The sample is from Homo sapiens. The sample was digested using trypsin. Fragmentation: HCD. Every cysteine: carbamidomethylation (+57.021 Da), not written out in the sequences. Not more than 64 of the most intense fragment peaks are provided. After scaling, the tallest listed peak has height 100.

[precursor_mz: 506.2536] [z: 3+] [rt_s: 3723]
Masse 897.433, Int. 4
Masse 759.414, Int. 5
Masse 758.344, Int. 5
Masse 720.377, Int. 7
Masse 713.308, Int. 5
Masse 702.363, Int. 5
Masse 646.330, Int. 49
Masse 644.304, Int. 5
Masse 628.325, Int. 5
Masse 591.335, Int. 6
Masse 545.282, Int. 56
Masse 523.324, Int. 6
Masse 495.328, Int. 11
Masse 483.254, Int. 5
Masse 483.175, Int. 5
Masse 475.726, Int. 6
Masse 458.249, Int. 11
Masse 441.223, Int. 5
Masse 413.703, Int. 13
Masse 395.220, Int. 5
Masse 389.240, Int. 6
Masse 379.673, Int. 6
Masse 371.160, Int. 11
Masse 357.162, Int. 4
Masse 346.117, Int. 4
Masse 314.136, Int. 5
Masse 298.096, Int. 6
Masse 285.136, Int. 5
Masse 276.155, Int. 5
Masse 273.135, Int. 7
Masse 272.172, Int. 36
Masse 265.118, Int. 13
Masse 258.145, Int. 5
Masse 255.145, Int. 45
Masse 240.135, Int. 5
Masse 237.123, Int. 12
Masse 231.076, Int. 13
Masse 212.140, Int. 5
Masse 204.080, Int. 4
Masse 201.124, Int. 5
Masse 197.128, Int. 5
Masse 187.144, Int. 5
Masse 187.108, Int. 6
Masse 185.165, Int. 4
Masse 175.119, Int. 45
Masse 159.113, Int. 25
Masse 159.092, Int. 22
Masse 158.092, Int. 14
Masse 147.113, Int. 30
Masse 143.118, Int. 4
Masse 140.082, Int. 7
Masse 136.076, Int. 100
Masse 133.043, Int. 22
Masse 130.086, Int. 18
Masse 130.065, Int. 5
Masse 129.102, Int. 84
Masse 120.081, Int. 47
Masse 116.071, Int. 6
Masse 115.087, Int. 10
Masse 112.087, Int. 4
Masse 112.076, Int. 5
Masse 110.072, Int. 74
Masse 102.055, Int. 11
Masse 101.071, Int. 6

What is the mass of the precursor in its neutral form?
Neutral mass = 3 × (m/z − 1.00728) = 1515.739 Da.

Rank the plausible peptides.
KFHCANLTSWPR
Confidence in the match: near certain
Alternative assignments: none

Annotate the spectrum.
- 110.072: immonium H
- 545.282: y4
- 646.330: y5
- 120.081: immonium F
- 255.145: y2-NH3
- 175.119: y1
- 272.172: y2
- 133.043: immonium C(cam)
- 159.092: immonium W
- 158.092: y1-NH3
- 458.249: y3
- 371.160: b6-NH3²⁺
- 298.096: internal-HC
- 379.673: b6²⁺
- 395.220: b3-H2O
- 441.223: y3-NH3
- 644.304: b5
- 314.136: b5-NH3²⁺
- 758.344: b6
- 483.175: internal-HCAN
- 285.136: internal-FH
- 759.414: y6
- 628.325: y5-H2O
- 112.087: immonium R-NH3
- 346.117: internal-CAN

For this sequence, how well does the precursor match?
Error in ppm: -1.0 (calculated m/z 506.2541).

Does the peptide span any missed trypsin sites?
1, on the C-terminal side of K1.

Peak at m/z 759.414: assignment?
The ion observed at m/z 759.414 is y6. It represents the last 6 residues (LTSWPR), charge 1+.